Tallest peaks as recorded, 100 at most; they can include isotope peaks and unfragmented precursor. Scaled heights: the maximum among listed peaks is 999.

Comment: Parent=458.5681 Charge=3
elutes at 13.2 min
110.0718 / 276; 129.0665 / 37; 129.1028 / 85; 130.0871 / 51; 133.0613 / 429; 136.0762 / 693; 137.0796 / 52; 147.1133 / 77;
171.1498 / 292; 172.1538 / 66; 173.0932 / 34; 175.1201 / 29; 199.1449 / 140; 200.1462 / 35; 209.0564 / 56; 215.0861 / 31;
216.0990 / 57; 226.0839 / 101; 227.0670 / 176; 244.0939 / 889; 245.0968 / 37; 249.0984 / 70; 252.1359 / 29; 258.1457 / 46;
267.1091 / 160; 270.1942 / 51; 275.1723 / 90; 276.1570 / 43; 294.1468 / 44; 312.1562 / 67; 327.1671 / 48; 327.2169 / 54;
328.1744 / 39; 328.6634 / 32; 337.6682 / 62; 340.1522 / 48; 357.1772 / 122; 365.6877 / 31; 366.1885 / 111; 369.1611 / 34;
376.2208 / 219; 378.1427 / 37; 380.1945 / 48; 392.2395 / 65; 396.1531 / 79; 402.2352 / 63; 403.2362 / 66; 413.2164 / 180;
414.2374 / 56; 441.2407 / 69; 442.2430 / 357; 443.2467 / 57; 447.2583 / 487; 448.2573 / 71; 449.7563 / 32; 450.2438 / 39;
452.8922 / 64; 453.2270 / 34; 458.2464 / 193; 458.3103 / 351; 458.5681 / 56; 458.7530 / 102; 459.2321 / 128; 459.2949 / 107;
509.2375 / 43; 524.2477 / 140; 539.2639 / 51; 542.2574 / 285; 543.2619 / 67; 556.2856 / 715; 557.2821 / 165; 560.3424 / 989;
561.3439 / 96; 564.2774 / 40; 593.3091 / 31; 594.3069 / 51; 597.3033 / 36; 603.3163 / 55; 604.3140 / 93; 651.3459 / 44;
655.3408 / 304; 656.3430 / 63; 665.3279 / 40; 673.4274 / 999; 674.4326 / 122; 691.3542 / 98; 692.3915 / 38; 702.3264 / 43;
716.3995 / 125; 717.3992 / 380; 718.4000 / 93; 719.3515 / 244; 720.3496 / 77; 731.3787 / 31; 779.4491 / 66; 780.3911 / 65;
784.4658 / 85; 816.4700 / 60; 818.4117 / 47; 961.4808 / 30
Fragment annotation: y1 +K = 147.1133 | y2 +E = 276.1570 | y3 +H = 413.2164 | y4 +E = 542.2574 | y5 +L = 655.3408 | y5++ = 328.1744 | y6 +Y = 818.4117 | y8++ +DN = 524.2477 | b2 +RL = 270.1942 | b3 +G = 327.2169 | b4 +D = 442.2430 | b5 +N = 556.2856 | b6 +Y = 719.3515 | b8 +LE = 961.4808 | y1-H2O = 129.1028 | y1-NH3 = 130.0871 | y2-H2O = 258.1457 | b5-NH3 = 539.2639 | b6-NH3 = 702.3264 | a6 = 691.3542 | prec-NH3+++ = 452.8922 | prec+++ = 458.5681 | internal EHE-H2O = 378.1427 | internal LEH = 380.1945 | internal EHE = 396.1531 | internal LEHE = 509.2375 | internal YLEH = 543.2619 | H immonium = 110.0718 | Y immonium = 136.0762 | Y immonium isotope = 137.0796 | b4 isotope = 443.2467 | prec-NH3+++ isotope = 453.2270 | y5 isotope = 656.3430 | b6 isotope = 720.3496
Putative peptide: RLGDNYLEHEK
Probability correct: 0.99
Alternative assignments: none
Modified residues: none
Molecular formula: C59H92N18O20
Theoretical neutral mass: 1372.6735 Da
Share of listed intensity explained: 33%
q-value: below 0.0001
Protein match: Menaquinone reductase, iron-sulfur cluster-binding subunit (qrcC, Q72E85)
Protein positions: 242-252

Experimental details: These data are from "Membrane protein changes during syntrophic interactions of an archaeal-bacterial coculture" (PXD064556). The study covers Nitratidesulfovibrio vulgaris str. Hildenborough and Methanococcus maripaludis S2. The sample: material: whole cells; medium: CCMA medium, anaerobic, 37 °C; time: stationary phase. The peptides come from proteins digested with trypsin. The instrument in this experiment was Orbitrap Exploris 480; ions were fragmented by HCD.